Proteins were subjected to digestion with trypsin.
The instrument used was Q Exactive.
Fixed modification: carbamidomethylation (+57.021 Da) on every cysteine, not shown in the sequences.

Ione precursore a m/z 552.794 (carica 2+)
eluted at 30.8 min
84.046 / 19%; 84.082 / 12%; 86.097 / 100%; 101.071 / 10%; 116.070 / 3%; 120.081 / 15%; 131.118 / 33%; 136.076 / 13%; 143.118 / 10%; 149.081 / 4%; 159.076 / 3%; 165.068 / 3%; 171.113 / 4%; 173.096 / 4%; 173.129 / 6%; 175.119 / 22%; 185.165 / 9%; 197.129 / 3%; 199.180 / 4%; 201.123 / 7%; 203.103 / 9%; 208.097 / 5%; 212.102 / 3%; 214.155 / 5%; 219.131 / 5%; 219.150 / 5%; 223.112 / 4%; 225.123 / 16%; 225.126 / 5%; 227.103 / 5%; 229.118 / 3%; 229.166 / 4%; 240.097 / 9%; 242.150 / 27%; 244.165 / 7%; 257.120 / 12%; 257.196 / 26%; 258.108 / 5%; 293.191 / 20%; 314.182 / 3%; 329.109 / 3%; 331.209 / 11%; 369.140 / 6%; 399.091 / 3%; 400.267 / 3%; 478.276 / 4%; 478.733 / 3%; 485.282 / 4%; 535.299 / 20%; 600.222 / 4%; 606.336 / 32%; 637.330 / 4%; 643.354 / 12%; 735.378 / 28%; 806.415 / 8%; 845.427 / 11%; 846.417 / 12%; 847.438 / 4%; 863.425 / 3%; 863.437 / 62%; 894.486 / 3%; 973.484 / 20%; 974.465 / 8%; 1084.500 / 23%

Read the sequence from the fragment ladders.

Precursor neutral mass is 1103.573 Da (m/z 552.794, charge state 2+).

Reading from the C-terminal end, the y series starts at water plus a proton (19.018):
y1 175.119: +156.101 = R
y ion 331.209: +156.090 = a mass that would fit R, or G + V
y ion 478.276: +147.067 = F
y ion 535.299: +57.023 = G
y ion 606.336: +71.037 = A
y ion 735.378: +129.042 = E
y ion 863.437: +128.059 = Q
Gap between the last y ion and the whole peptide (MH+): 241.14 = a mass that would fit L/I + Q

Sequence with mass gaps: (241.14 Da)QEAGF(156.090 Da)R.

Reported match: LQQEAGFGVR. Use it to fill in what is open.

LQ accounts for the 241.14 gap (calc. 241.143).
GV accounts for the 156.090 gap (calc. 156.090).
The whole peptide comes to 1103.572 Da, against 1103.573 measured.

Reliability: 99%
Marked peaks: 84.046 E-H2O immonium | 86.097 L/I immonium | 101.071 Q immonium | 120.081 F immonium | 175.119 y_1 | 214.155 a_2 | 225.123 b_2-NH3 | 240.097 internal-QE-H2O | 242.150 b_2 | 258.108 internal-QE | 314.182 y_3-NH3 | 331.209 y_3 | 478.276 y_4 | 535.299 y_5 | 606.336 y_6 | 735.378 y_7 | 845.427 y_8-H2O | 846.417 y_8-NH3 | 863.437 y_8 | 973.484 y_9-H2O | 974.465 y_9-NH3